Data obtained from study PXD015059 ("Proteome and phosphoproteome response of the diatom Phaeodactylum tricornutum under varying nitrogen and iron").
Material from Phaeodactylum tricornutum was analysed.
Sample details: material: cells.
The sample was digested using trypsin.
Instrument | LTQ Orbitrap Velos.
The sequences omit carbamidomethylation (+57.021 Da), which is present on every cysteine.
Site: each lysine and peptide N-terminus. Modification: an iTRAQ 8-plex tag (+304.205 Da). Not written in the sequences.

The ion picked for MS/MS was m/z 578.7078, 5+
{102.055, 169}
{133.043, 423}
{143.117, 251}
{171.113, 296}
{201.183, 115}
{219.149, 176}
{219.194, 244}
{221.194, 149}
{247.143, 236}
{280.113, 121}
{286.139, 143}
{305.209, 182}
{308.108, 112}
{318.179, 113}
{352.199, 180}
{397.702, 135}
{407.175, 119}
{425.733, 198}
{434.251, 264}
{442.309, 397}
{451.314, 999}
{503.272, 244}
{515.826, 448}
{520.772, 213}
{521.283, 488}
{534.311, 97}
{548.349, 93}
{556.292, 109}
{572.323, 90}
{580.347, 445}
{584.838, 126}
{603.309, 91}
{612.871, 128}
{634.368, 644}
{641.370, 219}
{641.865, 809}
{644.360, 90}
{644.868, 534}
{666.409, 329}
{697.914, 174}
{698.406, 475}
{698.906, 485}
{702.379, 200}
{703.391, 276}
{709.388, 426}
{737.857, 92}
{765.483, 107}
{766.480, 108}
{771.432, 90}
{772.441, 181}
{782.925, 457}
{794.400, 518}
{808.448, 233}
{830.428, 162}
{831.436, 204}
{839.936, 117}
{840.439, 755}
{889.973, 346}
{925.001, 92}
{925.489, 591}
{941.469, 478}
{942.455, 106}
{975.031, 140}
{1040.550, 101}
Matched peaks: 451.314 y1, 442.309 y2(2+), 515.826 y3(2+), 580.347 y4(2+), 644.868 y5(2+), 709.388 y6(2+), 782.925 y7(2+), 840.439 y8(2+), 889.973 y9(2+), 925.489 y10(2+), 975.031 y11(2+), 434.251 b1, 521.283 b2, 634.368 b3, 794.400 b4, 941.469 b5, 1040.550 b6, 548.349 y4-64(2+), 612.871 y5-64(2+), 831.436 y8-18(2+), 503.272 b2-18, 143.117 VA-28 internal, 171.113 VA internal, 219.149 FV-28 internal, 247.143 FV internal, 286.139 AVD internal, 318.179 FVA internal, 407.175 CFV internal, 102.055 immonium E, 133.043 immonium C(cam), 305.209 intact tag
Plausible peptides:
#1 ESLCFVAVDFEEEM(ox)KK: 0.99
Modified residues: oxidation on M14
Theoretical neutral mass: 2888.5068 Da
Matched intensity: 63%
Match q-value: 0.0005
Precursor neutral mass: 2888.503 Da